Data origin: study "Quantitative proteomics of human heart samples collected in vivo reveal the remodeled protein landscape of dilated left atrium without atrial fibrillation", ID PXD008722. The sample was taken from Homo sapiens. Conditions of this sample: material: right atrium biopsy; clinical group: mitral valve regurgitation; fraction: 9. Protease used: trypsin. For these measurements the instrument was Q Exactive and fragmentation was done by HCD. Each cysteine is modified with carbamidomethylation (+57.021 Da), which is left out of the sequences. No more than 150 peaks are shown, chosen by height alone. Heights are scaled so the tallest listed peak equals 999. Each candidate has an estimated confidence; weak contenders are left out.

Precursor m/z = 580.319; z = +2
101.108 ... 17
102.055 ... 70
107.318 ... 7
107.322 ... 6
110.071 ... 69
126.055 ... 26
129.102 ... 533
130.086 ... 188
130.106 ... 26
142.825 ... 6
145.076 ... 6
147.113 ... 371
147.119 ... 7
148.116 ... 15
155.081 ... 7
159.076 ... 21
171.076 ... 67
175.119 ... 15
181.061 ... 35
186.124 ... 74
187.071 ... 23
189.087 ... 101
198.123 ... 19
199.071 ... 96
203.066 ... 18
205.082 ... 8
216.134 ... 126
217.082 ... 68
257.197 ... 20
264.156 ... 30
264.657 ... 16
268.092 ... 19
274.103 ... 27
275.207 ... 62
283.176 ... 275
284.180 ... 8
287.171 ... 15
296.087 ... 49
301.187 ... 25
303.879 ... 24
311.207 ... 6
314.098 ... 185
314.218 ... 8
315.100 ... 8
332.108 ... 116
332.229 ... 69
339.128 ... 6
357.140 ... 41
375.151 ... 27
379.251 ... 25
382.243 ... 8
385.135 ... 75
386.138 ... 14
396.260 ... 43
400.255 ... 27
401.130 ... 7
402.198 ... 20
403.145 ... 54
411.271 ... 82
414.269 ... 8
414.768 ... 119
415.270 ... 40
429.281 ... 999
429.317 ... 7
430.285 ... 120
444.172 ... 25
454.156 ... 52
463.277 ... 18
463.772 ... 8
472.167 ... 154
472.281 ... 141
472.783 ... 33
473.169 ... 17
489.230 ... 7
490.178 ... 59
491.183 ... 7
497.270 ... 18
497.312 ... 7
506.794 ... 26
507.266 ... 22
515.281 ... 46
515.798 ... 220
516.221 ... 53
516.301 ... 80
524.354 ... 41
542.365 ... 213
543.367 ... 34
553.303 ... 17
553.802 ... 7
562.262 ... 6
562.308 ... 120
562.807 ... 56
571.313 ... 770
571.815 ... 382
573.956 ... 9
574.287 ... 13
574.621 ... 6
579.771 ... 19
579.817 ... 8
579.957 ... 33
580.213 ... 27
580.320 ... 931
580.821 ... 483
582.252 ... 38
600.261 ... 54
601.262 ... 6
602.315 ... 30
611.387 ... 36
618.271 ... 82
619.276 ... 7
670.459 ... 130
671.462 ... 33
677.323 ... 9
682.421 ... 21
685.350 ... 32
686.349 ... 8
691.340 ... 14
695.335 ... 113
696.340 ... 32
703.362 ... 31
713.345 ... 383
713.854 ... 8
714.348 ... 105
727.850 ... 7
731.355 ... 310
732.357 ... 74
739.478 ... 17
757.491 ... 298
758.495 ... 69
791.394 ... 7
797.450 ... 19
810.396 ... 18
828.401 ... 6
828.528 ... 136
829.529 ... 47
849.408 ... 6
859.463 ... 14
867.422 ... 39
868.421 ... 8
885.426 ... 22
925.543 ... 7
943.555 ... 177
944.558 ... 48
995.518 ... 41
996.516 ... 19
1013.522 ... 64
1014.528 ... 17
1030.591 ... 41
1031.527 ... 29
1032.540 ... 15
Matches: {"ESDASKIPGKK": "99%"}
PTMs: none
Theoretical neutral mass: 1158.6245 Da
Backbone bonds with an ion: 10 of 10
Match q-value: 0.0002
Source protein: Kinectin (KTN1, Q86UP2)
Location: 132-142
Neutral mass: 1158.623 Da
Residues whose order the peaks leave open: none
Peaks accounted for:
ion	m/z
K immonium	101.108
a1	102.055
y1-H2O	129.102
y1-NH3	130.086
y1-H2O isotope	130.106
y1	147.113
y1 isotope	148.116
int(PG)	155.081
int(AS)	159.076
int(GK)	186.124
int(DA)	187.071
a2	189.087
int(SK-H2O)	198.123
b2-H2O	199.071
int(SD)	203.066
int(SK)	216.134
b2	217.082
y2-H2O	257.197
int(SDA)	274.103
y2	275.207
int(PGK)	283.176
int(PGK) isotope	284.180
int(ASK)	287.171
b3-H2O	314.098
y3-H2O	314.218
b3-H2O isotope	315.100
b3	332.108
y3	332.229
a4	375.151
y7^2+	379.251
b4-H2O	385.135
b4-H2O isotope	386.138
int(KIPG)	396.260
int(ASKI)	400.255
int(DASK)	402.198
b4	403.145
y4-H2O	411.271
y8^2+	414.768
y8^2+ isotope	415.270
y4	429.281
y4 isotope	430.285
y9-H2O^2+	463.277
y9-NH3^2+	463.772
b5-H2O	472.167
y9^2+	472.281
y9^2+ isotope	472.783
b5-H2O isotope	473.169
b5	490.178
b5 isotope	491.183
y10-H2O^2+	506.794
b10^2+	507.266
y10^2+	515.798
y10^2+ isotope	516.301
y5	542.365
y5 isotope	543.367
precursor-H2O^2+	571.313
precursor-H2O^2+ isotope	571.815
precursor^2+	580.320
precursor^2+ isotope	580.821
b6-H2O	600.261
b6-H2O isotope	601.262
b6	618.271
b6 isotope	619.276
y6	670.459
y6 isotope	671.462
a7	703.362
b7-H2O	713.345
b7-H2O isotope	714.348
b7	731.355
b7 isotope	732.357
y7-H2O	739.478
y7	757.491
y7 isotope	758.495
b8-H2O	810.396
b8	828.401
y8	828.528
y8 isotope	829.529
b9-H2O	867.422
b9-H2O isotope	868.421
b9	885.426
y9-H2O	925.543
y9	943.555
y9 isotope	944.558
b10-H2O	995.518
b10-H2O isotope	996.516
b10	1013.522
b10 isotope	1014.528
y10	1030.591